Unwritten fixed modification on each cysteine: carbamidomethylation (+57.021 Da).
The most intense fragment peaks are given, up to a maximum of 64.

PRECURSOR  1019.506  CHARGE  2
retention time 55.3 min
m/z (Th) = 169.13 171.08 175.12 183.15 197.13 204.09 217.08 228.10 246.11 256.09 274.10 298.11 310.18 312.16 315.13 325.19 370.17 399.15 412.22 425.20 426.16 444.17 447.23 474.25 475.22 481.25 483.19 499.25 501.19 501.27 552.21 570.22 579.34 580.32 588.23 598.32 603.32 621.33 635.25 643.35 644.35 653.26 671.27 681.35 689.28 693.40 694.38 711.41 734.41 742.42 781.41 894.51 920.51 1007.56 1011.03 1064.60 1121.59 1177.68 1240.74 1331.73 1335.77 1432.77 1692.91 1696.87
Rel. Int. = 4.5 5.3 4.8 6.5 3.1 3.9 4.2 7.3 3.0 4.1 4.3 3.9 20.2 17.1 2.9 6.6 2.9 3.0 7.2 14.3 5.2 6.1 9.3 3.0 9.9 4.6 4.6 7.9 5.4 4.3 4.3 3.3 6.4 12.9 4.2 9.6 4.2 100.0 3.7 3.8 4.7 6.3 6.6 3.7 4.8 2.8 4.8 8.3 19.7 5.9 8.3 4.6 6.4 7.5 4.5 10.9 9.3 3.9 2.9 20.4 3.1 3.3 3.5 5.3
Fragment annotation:
m/z 621.33: y5
m/z 1331.73: y12
m/z 310.18: y2
m/z 734.41: y6
m/z 312.16: internal PVD
m/z 425.20: y3
m/z 475.22: internal PVDY
m/z 598.32: internal PINSSV
m/z 1121.59: y10
m/z 499.25: internal PINSS
m/z 1007.56: y9
m/z 228.10: b3-H2O
m/z 412.22: internal PINS
m/z 325.19: internal PIN
m/z 920.51: y8
m/z 444.17: b5-H2O
m/z 501.19: b6-H2O
m/z 171.08: b2-H2O
m/z 689.28: b8-H2O
m/z 169.13: internal PV-CO
m/z 274.10: internal GSE
m/z 217.08: internal SE
m/z 603.32: y5-H2O
m/z 588.23: b7-H2O
m/z 256.09: internal GSE-H2O
m/z 1432.77: y13
m/z 197.13: internal PV
m/z 246.11: b3
m/z 315.13: b4-H2O
Best match: STGSEGSTPINSSVIPVDYK
ID confidence: near certain
PTMs: none; Cleavages seen: 10 of 19; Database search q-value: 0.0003; From protein: Phosphodiesterase (PDE1C, A0A6J2BKZ7); Location: 545-564; Organism: Zalophus californianus; Precursor neutral mass: 2036.997 Da; Residues whose order the peaks leave open: S1-G3, S4-S7, P9-I10, S13-V14, P16-V17, Y19-K20

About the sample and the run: This one is from Zalophus californianus. Recorded for this sample: material: cerebrospinal fluid; setting: stranded animals in rehabilitation, collected post-mortem. Enzyme: trypsin. Instrument | Orbitrap Fusion Lumos.